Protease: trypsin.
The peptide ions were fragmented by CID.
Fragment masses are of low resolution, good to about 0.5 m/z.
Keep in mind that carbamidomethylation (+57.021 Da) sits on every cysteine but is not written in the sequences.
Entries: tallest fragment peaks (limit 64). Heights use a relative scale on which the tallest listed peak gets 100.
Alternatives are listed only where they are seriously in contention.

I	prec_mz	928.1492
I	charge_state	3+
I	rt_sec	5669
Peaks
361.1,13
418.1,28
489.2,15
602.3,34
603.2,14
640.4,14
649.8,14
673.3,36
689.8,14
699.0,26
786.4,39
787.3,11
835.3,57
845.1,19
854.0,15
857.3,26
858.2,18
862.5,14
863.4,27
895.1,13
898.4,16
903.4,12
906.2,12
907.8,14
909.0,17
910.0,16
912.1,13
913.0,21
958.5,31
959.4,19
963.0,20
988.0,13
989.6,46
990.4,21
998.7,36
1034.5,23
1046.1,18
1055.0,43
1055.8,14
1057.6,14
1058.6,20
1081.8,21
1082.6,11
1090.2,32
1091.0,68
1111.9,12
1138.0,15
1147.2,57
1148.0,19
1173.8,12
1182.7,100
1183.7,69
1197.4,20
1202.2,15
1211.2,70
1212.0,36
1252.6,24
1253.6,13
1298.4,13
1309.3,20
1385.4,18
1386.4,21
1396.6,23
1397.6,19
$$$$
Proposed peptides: {"N[+0.9840]DANPETHAFVTSPEIVTALAIAGTLK via the M+1 peak": "possible, 45%", "NDAN[+0.9840]PETHAFVTSPEIVTALAIAGTLK via the M+1 peak": "possible, 45%"}
Precursor neutral mass: 2781.426 Da (M+1 peak)
Fragment annotation (first sequence):
mz,ion
1182.7,b23++
1211.2,b24++
1147.2,b22++
1055.0,b20++
786.4,y8+
998.7,b19++
673.3,y7+
602.3,y6+
1090.2,b21++
958.5,y10+
418.1,y4+
699.0,y14++
857.3,y9+
1252.6,b25-H2O++
1396.6,y14+
963.0,b18++
1197.4,b11+
959.4,y10+ isotope
1397.6,y14+ isotope
1385.4,b13+
858.2,y9+ isotope
1138.0,b22-H2O++
489.2,y5+
1057.6,y11+
603.2,y6+ isotope
649.8,b12++
361.1,y3+
1298.4,b12+
903.4,b17-H2O++
787.3,y8+ isotope